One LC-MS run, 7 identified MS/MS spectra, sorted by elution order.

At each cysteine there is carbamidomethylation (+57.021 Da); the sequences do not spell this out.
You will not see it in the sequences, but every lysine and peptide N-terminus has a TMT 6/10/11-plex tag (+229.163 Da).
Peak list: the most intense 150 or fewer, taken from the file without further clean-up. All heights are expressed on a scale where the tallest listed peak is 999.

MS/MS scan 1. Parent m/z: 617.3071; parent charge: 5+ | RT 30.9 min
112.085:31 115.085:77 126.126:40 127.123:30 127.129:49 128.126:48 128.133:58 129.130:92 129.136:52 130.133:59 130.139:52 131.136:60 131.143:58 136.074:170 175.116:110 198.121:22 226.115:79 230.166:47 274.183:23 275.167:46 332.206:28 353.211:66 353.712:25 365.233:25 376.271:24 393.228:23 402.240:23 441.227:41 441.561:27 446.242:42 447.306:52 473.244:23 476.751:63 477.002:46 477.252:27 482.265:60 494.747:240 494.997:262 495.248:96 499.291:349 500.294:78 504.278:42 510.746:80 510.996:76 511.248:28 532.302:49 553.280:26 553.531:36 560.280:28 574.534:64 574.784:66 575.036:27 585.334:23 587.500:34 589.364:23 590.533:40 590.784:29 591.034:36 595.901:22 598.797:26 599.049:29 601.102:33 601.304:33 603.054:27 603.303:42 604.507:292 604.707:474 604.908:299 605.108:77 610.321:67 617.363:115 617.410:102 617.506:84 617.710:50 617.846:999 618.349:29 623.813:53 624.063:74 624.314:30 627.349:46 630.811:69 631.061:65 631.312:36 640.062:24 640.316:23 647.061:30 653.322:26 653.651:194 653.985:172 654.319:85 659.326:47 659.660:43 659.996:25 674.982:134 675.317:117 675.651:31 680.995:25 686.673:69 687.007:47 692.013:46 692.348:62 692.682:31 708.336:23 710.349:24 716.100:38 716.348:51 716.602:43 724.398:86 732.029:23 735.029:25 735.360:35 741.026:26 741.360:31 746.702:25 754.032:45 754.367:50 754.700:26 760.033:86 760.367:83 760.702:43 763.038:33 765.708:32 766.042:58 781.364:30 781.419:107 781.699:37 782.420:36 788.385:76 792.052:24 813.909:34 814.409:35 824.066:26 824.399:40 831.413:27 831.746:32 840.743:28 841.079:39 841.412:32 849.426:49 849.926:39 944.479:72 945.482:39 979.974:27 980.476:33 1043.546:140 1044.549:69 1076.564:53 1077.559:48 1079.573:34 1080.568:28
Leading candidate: YRPSM[+15.9949]EGYRAPSRQDVYGPQPQVR
Assignment confidence: 99%
Other candidates: n/a
Bonds covered: 15 of 23
Annotation:
| m/z | ion |
|---|---|
| 112.085 | immonium R-NH3 |
| 126.126 | reporter ion |
| 127.123 | reporter ion |
| 127.129 | reporter ion |
| 128.126 | reporter ion |
| 128.133 | reporter ion |
| 129.130 | reporter ion |
| 129.136 | reporter ion |
| 130.133 | reporter ion |
| 130.139 | reporter ion |
| 131.136 | reporter ion |
| 131.143 | reporter ion |
| 136.074 | immonium Y |
| 175.116 | y1 |
| 230.166 | cleaved tag |
| 274.183 | y2 |
| 275.167 | b2++ |
| 365.233 | a1 |
| 393.228 | b1 |
| 402.240 | y3 |
| 482.265 | y4-NH3 |
| 499.291 | y4 |
| 500.294 | y4 M+1 |
| 532.302 | b2-NH3 |
| 604.507 | prec-CH4SO^5 |
| 604.707 | prec-CH4SO^5 M+1 |
| 604.908 | prec-CH4SO^5 M+2 |
| 605.108 | prec-CH4SO^5 M+3 |
| 610.321 | y5-NH3 |
| 627.349 | y5 |
| 692.013 | y18+++ |
| 692.348 | y18+++ M+1 |
| 692.682 | y18+++ M+2 |
| 724.398 | y6 |
| 735.029 | y19+++ |
| 735.360 | y19+++ M+1 |
| 781.419 | y7 |
| 782.420 | y7 M+1 |
| 813.909 | y14++ |
| 814.409 | y14++ M+1 |
| 849.426 | y15++ |
| 849.926 | y15++ M+1 |
| 944.479 | y8 |
| 945.482 | b6-CH4SO |
| 1043.546 | y9 |
| 1044.549 | y9 M+1 |

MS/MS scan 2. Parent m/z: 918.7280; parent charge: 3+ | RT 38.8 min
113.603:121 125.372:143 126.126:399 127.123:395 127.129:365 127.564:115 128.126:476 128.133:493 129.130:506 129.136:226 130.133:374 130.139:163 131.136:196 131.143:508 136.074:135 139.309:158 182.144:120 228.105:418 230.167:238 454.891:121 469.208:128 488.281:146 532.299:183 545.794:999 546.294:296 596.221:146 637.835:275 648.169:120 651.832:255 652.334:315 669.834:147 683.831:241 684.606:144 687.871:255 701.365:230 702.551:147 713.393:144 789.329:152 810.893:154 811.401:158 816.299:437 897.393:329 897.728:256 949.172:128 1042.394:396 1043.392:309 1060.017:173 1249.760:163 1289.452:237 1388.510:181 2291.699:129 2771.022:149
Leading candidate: EVKCDM[+15.9949]EVSCPEGYTCCR
Assignment confidence: 90%
Other candidates: n/a
Bonds covered: 7 of 17
Annotation:
| m/z | ion |
|---|---|
| 126.126 | reporter ion |
| 127.123 | reporter ion |
| 127.129 | reporter ion |
| 128.126 | reporter ion |
| 128.133 | reporter ion |
| 129.130 | reporter ion |
| 129.136 | reporter ion |
| 130.133 | reporter ion |
| 130.139 | reporter ion |
| 131.136 | reporter ion |
| 131.143 | reporter ion |
| 136.074 | immonium Y |
| 230.167 | cleaved tag |
| 488.281 | b4++ |
| 545.794 | b5++ |
| 546.294 | b5++ M+1 |
| 596.221 | y4 |
| 683.831 | b7++ |
| 816.299 | y6 |
| 897.393 | prec-CH4SO+++ |
| 897.728 | prec-CH4SO+++ M+1 |
| 1042.394 | y8 |
| 1043.392 | y8 M+1 |
| 1289.452 | y10 |
| 1388.510 | y11 |

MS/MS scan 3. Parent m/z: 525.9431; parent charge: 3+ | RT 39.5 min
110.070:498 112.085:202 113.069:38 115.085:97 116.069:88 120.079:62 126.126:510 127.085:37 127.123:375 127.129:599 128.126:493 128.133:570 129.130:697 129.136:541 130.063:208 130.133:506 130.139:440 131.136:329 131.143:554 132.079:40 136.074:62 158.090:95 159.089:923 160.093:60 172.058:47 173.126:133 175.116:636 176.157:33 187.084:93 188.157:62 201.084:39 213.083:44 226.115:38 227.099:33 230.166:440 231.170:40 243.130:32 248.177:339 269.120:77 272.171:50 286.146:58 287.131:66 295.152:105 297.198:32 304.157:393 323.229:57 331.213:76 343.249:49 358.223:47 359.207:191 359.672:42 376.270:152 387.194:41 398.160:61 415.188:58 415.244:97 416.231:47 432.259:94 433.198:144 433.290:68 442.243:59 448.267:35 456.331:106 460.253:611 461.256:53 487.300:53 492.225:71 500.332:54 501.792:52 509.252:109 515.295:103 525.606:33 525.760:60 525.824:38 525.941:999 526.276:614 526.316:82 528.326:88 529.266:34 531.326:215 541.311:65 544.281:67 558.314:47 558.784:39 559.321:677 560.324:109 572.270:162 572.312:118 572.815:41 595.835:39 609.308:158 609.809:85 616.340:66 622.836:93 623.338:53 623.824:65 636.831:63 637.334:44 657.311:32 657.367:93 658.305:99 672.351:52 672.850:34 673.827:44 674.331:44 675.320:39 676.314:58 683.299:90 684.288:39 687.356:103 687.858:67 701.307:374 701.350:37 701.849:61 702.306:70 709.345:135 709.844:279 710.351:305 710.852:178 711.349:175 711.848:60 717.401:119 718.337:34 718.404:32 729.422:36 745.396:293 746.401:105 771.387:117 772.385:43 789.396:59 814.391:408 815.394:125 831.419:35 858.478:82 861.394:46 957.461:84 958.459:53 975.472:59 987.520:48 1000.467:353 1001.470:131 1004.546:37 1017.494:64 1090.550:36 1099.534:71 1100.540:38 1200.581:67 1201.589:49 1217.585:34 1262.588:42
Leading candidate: ETVWLEREER
Assignment confidence: 99%
Other candidates: n/a
Bonds covered: 9 of 9
Annotation:
| m/z | ion |
|---|---|
| 112.085 | immonium R-NH3 |
| 126.126 | reporter ion |
| 127.123 | reporter ion |
| 127.129 | reporter ion |
| 128.126 | reporter ion |
| 128.133 | reporter ion |
| 129.130 | reporter ion |
| 129.136 | reporter ion |
| 130.133 | reporter ion |
| 130.139 | reporter ion |
| 131.136 | reporter ion |
| 131.143 | reporter ion |
| 158.090 | y1-NH3 |
| 159.089 | immonium W |
| 160.093 | immonium W M+1 |
| 175.116 | y1 |
| 230.166 | cleaved tag |
| 231.170 | cleaved tag M+1 |
| 243.130 | int(LE) |
| 286.146 | y2-H2O |
| 287.131 | y2-NH3 |
| 295.152 | y4++ |
| 304.157 | y2 |
| 331.213 | a1 |
| 359.207 | b1 |
| 359.672 | y5++ |
| 387.194 | int(TVW) |
| 415.188 | y3-H2O |
| 432.259 | a2 |
| 433.198 | y3 |
| 442.243 | b2-H2O |
| 460.253 | b2 |
| 461.256 | b2 M+1 |
| 509.252 | y7++ |
| 525.941 | prec+++ |
| 526.276 | prec+++ M+1 |
| 531.326 | a3 |
| 541.311 | b3-H2O |
| 558.784 | y8++ |
| 559.321 | b3 |
| 560.324 | b3 M+1 |
| 572.270 | y4-NH3 |
| 572.312 | b7++ |
| 572.815 | b7++ M+1 |
| 609.308 | y9++ |
| 609.809 | y9++ M+1 |
| 636.831 | b8++ |
| 637.334 | b8++ M+1 |
| 701.307 | y5-NH3 |
| 701.350 | b9++ |
| 701.849 | b9++ M+1 |
| 702.306 | y5-NH3 M+1 |
| 717.401 | a4 |
| 718.337 | y5 |
| 718.404 | a4 M+1 |
| 745.396 | b4 |
| 746.401 | b4 M+1 |
| 814.391 | y6-NH3 |
| 815.394 | y6-NH3 M+1 |
| 831.419 | y6 |
| 858.478 | b5 |
| 987.520 | b6 |
| 1000.467 | y7-NH3 |
| 1001.470 | y7-NH3 M+1 |
| 1017.494 | y7 |
| 1099.534 | y8-NH3 |
| 1100.540 | y8-NH3 M+1 |
| 1200.581 | y9-NH3 |
| 1201.589 | y9-NH3 M+1 |

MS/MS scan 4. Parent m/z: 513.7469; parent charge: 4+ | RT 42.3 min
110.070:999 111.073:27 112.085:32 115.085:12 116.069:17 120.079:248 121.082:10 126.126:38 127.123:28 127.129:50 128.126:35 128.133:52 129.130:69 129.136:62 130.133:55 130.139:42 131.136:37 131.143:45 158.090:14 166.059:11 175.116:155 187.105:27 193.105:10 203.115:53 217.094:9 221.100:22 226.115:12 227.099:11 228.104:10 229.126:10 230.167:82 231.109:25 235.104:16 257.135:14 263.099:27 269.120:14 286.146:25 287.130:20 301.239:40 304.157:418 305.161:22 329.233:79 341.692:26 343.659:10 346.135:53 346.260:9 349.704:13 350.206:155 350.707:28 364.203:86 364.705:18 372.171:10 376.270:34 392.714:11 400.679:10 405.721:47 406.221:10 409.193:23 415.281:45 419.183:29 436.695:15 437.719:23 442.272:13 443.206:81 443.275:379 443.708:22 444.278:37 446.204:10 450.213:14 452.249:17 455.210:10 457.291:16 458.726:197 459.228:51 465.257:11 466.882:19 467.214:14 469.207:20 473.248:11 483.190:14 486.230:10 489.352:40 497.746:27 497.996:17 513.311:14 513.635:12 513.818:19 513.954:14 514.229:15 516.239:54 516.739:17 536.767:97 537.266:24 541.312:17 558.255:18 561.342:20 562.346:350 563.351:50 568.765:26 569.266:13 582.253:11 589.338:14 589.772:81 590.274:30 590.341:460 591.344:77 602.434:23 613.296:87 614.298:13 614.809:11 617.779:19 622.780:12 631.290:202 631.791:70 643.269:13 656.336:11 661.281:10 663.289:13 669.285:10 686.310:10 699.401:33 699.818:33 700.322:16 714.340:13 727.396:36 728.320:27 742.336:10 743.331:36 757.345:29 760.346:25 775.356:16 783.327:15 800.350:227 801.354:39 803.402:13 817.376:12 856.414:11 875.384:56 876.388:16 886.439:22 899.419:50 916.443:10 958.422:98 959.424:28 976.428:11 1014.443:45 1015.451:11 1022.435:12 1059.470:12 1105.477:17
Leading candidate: VNFHM[+15.9949]FDVGGQRDER
Assignment confidence: 99%
Other candidates: n/a
Bonds covered: 11 of 14
Annotation:
| m/z | ion |
|---|---|
| 110.070 | immonium H |
| 111.073 | immonium H M+1 |
| 112.085 | immonium R-NH3 |
| 120.079 | immonium F |
| 121.082 | immonium F M+1 |
| 126.126 | reporter ion |
| 127.123 | reporter ion |
| 127.129 | reporter ion |
| 128.126 | reporter ion |
| 128.133 | reporter ion |
| 129.130 | reporter ion |
| 129.136 | reporter ion |
| 130.133 | reporter ion |
| 130.139 | reporter ion |
| 131.136 | reporter ion |
| 131.143 | reporter ion |
| 158.090 | y1-NH3 |
| 175.116 | y1 |
| 230.167 | cleaved tag |
| 235.104 | int(FD-CO) |
| 263.099 | int(FD) |
| 286.146 | y2-H2O |
| 287.130 | y2-NH3 |
| 301.239 | a1 |
| 304.157 | y2 |
| 305.161 | y2 M+1 |
| 329.233 | b1 |
| 343.659 | y5-NH3++ |
| 364.203 | b4++ |
| 364.705 | b4++ M+1 |
| 372.171 | y6-NH3++ |
| 400.679 | y7-NH3++ |
| 409.193 | y7++ |
| 415.281 | a2 |
| 419.183 | y3 |
| 437.719 | b5++ |
| 443.275 | b2 |
| 444.278 | b2 M+1 |
| 450.213 | y8-NH3++ |
| 458.726 | y8++ |
| 459.228 | y8++ M+1 |
| 497.746 | prec-CH4SO++++ |
| 497.996 | prec-CH4SO++++ M+1 |
| 516.239 | y9++ |
| 516.739 | y9++ M+1 |
| 558.255 | y4-NH3 |
| 562.346 | a3 |
| 563.351 | a3 M+1 |
| 568.765 | b7++ |
| 569.266 | b7++ M+1 |
| 589.772 | y10++ |
| 590.274 | y10++ M+1 |
| 590.341 | b3 |
| 591.344 | b3 M+1 |
| 631.290 | y11-CH4SO++ |
| 631.791 | y11-CH4SO++ M+1 |
| 663.289 | y11++ |
| 686.310 | y5-NH3 |
| 699.401 | a4 |
| 727.396 | b4 |
| 743.331 | y6-NH3 |
| 800.350 | y7-NH3 |
| 801.354 | y7-NH3 M+1 |
| 817.376 | y7 |
| 856.414 | b5-H2O |
| 899.419 | y8-NH3 |
| 916.443 | y8 |
| 1014.443 | y9-NH3 |
| 1015.451 | y9-NH3 M+1 |

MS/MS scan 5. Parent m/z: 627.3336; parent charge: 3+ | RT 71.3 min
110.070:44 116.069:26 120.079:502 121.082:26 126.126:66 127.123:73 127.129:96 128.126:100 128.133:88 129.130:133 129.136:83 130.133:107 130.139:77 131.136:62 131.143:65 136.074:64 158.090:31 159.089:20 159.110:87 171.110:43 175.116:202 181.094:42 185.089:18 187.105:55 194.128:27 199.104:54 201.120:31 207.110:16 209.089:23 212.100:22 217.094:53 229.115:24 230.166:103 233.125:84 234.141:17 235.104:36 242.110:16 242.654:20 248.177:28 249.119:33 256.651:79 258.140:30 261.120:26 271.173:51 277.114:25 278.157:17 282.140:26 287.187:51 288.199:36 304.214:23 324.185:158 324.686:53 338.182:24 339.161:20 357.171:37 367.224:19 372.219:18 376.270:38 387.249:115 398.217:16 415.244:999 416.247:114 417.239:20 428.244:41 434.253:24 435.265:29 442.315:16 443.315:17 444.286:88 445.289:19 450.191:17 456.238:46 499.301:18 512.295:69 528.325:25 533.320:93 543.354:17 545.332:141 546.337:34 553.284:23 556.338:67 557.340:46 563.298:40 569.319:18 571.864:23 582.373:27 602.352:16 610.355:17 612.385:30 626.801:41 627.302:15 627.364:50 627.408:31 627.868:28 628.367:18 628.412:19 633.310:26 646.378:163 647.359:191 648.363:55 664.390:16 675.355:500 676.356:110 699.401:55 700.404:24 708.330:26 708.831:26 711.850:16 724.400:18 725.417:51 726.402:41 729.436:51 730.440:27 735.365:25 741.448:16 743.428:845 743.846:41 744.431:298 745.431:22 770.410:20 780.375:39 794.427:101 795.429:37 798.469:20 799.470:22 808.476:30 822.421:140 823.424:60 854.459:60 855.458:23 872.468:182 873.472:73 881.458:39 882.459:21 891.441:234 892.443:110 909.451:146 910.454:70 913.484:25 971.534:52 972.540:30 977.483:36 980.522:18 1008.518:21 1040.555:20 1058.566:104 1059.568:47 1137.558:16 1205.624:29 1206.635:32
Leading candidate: GQPYFSVEPTTGVIR
Assignment confidence: 99%
Other candidates: n/a
Bonds covered: 13 of 14
Annotation:
| m/z | ion |
|---|---|
| 120.079 | immonium F |
| 121.082 | immonium F M+1 |
| 126.126 | reporter ion |
| 127.123 | reporter ion |
| 127.129 | reporter ion |
| 128.126 | reporter ion |
| 128.133 | reporter ion |
| 129.130 | reporter ion |
| 129.136 | reporter ion |
| 130.133 | reporter ion |
| 130.139 | reporter ion |
| 131.136 | reporter ion |
| 131.143 | reporter ion |
| 136.074 | immonium Y |
| 158.090 | y1-NH3 |
| 159.110 | int(SV-CO) |
| 171.110 | int(PT-CO) |
| 175.116 | y1 |
| 181.094 | int(PT-H2O) |
| 187.105 | int(SV) |
| 199.104 | int(PT) |
| 201.120 | int(VE-CO) |
| 207.110 | int(FS-CO) |
| 217.094 | int(FS-H2O) |
| 229.115 | int(VE) |
| 230.166 | cleaved tag |
| 233.125 | int(PY-CO) |
| 235.104 | int(FS) |
| 258.140 | int(TGV) |
| 261.120 | int(PY) |
| 271.173 | y2-NH3 |
| 287.187 | b1 |
| 288.199 | y2 |
| 357.171 | int(PTTG) |
| 372.219 | y7++ |
| 387.249 | a2 |
| 398.217 | b2-NH3 |
| 415.244 | b2 |
| 416.247 | b2 M+1 |
| 444.286 | y4 |
| 445.289 | y4 M+1 |
| 456.238 | int(PTTGV) |
| 512.295 | b3 |
| 545.332 | y5 |
| 546.337 | y5 M+1 |
| 569.319 | int(PTTGVI) |
| 646.378 | y6 |
| 647.359 | a4 |
| 648.363 | a4 M+1 |
| 675.355 | b4 |
| 676.356 | b4 M+1 |
| 725.417 | y7-H2O |
| 726.402 | y7-NH3 |
| 743.428 | y7 |
| 744.431 | y7 M+1 |
| 745.431 | y7 M+2 |
| 794.427 | a5 |
| 795.429 | a5 M+1 |
| 822.421 | b5 |
| 823.424 | b5 M+1 |
| 854.459 | y8-H2O |
| 855.458 | y8-H2O M+1 |
| 872.468 | y8 |
| 873.472 | y8 M+1 |
| 881.458 | a6 |
| 882.459 | a6 M+1 |
| 891.441 | b6-H2O |
| 892.443 | b6-H2O M+1 |
| 909.451 | b6 |
| 910.454 | b6 M+1 |
| 971.534 | y9 |
| 972.540 | y9 M+1 |
| 980.522 | a7 |
| 1008.518 | b7 |
| 1040.555 | y10-H2O |
| 1058.566 | y10 |
| 1059.568 | y10 M+1 |
| 1137.558 | b8 |
| 1205.624 | y11 |
| 1206.635 | y11 M+1 |

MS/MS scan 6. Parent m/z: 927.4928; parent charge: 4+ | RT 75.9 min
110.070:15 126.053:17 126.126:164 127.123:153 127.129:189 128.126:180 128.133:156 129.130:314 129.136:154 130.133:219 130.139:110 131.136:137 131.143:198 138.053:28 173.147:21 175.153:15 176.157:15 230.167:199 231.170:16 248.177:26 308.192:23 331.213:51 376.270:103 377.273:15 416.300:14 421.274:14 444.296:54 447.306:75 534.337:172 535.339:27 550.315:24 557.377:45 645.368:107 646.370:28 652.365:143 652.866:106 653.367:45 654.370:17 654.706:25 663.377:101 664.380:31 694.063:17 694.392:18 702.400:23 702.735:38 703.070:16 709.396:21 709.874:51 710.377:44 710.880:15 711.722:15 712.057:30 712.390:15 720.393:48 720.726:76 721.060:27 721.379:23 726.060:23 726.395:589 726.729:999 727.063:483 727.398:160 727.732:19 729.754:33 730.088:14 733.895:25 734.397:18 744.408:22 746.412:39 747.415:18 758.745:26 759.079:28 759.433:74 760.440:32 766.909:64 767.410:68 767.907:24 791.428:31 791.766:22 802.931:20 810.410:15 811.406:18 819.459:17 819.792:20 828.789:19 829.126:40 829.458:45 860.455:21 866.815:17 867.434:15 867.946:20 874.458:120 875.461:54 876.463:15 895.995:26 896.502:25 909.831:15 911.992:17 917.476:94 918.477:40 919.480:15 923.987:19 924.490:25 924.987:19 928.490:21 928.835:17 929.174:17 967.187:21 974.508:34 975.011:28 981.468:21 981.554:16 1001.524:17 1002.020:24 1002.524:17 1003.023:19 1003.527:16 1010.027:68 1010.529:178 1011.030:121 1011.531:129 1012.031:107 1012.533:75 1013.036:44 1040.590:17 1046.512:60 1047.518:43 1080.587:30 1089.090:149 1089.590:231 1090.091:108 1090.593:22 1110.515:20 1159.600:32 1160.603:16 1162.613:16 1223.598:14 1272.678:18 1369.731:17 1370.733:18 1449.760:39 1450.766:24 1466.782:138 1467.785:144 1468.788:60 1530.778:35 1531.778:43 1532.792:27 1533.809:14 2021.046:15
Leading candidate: TILSDDWKDAKTDPPIIEGNM[+15.9949]ESAK
Assignment confidence: 99%
Other candidates: n/a
Bonds covered: 17 of 24
Annotation:
| m/z | ion |
|---|---|
| 126.126 | reporter ion |
| 127.123 | reporter ion |
| 127.129 | reporter ion |
| 128.126 | reporter ion |
| 128.133 | reporter ion |
| 129.130 | reporter ion |
| 129.136 | reporter ion |
| 130.133 | reporter ion |
| 130.139 | reporter ion |
| 131.136 | reporter ion |
| 131.143 | reporter ion |
| 230.167 | cleaved tag |
| 231.170 | cleaved tag M+1 |
| 308.192 | int(PPI) |
| 331.213 | b1 |
| 376.270 | y1 |
| 377.273 | y1 M+1 |
| 416.300 | a2 |
| 421.274 | int(PPII) |
| 444.296 | b2 |
| 447.306 | y2 |
| 534.337 | y3 |
| 535.339 | y3 M+1 |
| 550.315 | int(PPIIE) |
| 557.377 | b3 |
| 645.368 | y4-H2O |
| 646.370 | y4-H2O M+1 |
| 663.377 | y4 |
| 664.380 | y4 M+1 |
| 709.396 | b8++ |
| 726.395 | b13+++ |
| 726.729 | b13+++ M+1 |
| 727.063 | b13+++ M+2 |
| 727.398 | b13+++ M+3 |
| 746.412 | y5-CH4SO |
| 747.415 | y5-CH4SO M+1 |
| 758.745 | b14+++ |
| 759.079 | b14+++ M+1 |
| 759.433 | b5 |
| 760.440 | b5 M+1 |
| 766.909 | b9++ |
| 767.410 | b9++ M+1 |
| 767.907 | b9++ M+2 |
| 810.410 | y5 |
| 828.789 | b16+++ |
| 829.126 | b16+++ M+1 |
| 829.458 | b16+++ M+2 |
| 860.455 | y6-CH4SO |
| 874.458 | b6 |
| 875.461 | b6 M+1 |
| 876.463 | b6 M+2 |
| 917.476 | y7-CH4SO |
| 918.477 | y7-CH4SO M+1 |
| 919.480 | y7-CH4SO M+2 |
| 981.468 | y7 |
| 1046.512 | y8-CH4SO |
| 1047.518 | y8-CH4SO M+1 |
| 1089.090 | b13++ |
| 1089.590 | b13++ M+1 |
| 1090.091 | b13++ M+2 |
| 1090.593 | b13++ M+3 |
| 1110.515 | y8 |
| 1159.600 | y9-CH4SO |
| 1160.603 | y9-CH4SO M+1 |
| 1223.598 | y9 |
| 1272.678 | y10-CH4SO |
| 1369.731 | y11-CH4SO |
| 1370.733 | y11-CH4SO M+1 |
| 1466.782 | y12-CH4SO |
| 1467.785 | y12-CH4SO M+1 |
| 1468.788 | y12-CH4SO M+2 |
| 1530.778 | y12 |
| 1531.778 | y12 M+1 |
| 1532.792 | y12 M+2 |

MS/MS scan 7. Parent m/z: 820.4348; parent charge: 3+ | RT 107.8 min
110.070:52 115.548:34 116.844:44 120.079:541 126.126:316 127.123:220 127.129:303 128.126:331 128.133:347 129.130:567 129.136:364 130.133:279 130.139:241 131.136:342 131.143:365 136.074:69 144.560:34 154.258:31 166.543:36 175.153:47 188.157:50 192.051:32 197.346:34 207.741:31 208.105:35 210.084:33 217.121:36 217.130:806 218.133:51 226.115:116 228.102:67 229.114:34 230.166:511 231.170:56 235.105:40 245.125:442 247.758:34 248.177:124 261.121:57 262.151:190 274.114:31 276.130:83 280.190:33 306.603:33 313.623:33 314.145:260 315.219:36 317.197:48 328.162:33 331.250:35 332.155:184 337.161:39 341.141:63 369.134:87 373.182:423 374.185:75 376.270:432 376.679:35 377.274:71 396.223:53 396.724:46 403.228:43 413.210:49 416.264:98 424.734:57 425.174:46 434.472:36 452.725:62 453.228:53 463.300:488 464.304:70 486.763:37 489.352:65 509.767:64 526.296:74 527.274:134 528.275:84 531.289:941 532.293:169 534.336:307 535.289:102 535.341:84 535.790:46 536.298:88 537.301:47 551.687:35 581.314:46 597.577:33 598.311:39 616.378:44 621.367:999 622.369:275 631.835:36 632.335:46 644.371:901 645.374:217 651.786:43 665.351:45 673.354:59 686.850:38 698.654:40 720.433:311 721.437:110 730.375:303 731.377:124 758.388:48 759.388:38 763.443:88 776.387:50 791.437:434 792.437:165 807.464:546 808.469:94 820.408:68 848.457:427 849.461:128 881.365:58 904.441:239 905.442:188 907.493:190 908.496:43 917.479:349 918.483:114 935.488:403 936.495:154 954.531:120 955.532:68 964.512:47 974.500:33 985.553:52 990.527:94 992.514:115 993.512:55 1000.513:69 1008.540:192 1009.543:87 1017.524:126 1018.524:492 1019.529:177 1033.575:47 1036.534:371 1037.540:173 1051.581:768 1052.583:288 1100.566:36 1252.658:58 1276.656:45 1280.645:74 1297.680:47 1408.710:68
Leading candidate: SVDIFGSTPFQPFSVSASK
Assignment confidence: 99%
Other candidates: n/a
Bonds covered: 17 of 18
Annotation:
| m/z | ion |
|---|---|
| 120.079 | immonium F |
| 126.126 | reporter ion |
| 127.123 | reporter ion |
| 127.129 | reporter ion |
| 128.126 | reporter ion |
| 128.133 | reporter ion |
| 129.130 | reporter ion |
| 129.136 | reporter ion |
| 130.133 | reporter ion |
| 130.139 | reporter ion |
| 131.136 | reporter ion |
| 131.143 | reporter ion |
| 217.130 | int(PF-CO) |
| 218.133 | int(PF-CO) M+1 |
| 226.115 | int(QP) |
| 229.114 | int(DI) |
| 230.166 | cleaved tag |
| 231.170 | cleaved tag M+1 |
| 235.105 | int(FS) |
| 245.125 | int(PF) |
| 276.130 | int(FQ) |
| 314.145 | int(PFS-H2O) |
| 317.197 | b1 |
| 332.155 | int(PFS) |
| 373.182 | int(PFQ) |
| 374.185 | int(PFQ) M+1 |
| 376.270 | y1 |
| 377.274 | y1 M+1 |
| 416.264 | b2 |
| 463.300 | y2 |
| 464.304 | y2 M+1 |
| 526.296 | y8++ |
| 531.289 | b3 |
| 532.293 | b3 M+1 |
| 534.336 | y3 |
| 535.341 | y3 M+1 |
| 581.314 | y9-H2O++ |
| 616.378 | a4 |
| 621.367 | y4 |
| 622.369 | y4 M+1 |
| 644.371 | b4 |
| 645.374 | b4 M+1 |
| 720.433 | y5 |
| 721.437 | y5 M+1 |
| 763.443 | a5 |
| 791.437 | b5 |
| 792.437 | b5 M+1 |
| 807.464 | y6 |
| 808.469 | y6 M+1 |
| 848.457 | b6 |
| 849.461 | b6 M+1 |
| 907.493 | a7 |
| 908.496 | a7 M+1 |
| 917.479 | b7-H2O |
| 918.483 | b7-H2O M+1 |
| 935.488 | b7 |
| 936.495 | b7 M+1 |
| 954.531 | y7 |
| 955.532 | y7 M+1 |
| 1008.540 | a8 |
| 1009.543 | a8 M+1 |
| 1018.524 | b8-H2O |
| 1019.529 | b8-H2O M+1 |
| 1033.575 | y8-H2O |
| 1036.534 | b8 |
| 1037.540 | b8 M+1 |
| 1051.581 | y8 |
| 1052.583 | y8 M+1 |
| 1252.658 | a10 |
| 1280.645 | b10 |
| 1408.710 | b11 |

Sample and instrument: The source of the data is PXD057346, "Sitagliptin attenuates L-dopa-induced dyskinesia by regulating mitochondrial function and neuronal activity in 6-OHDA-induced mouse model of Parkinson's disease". Species of origin: Mus musculus. Recorded for this sample: run type: fraction series; material: striatum; mixed conditions: vehicle + L-dopa and sitagliptin + L-dopa; fraction: fraction 01. The enzyme used for digestion was trypsin. MS2 spectra: HCD, acquired on Orbitrap Exploris 240.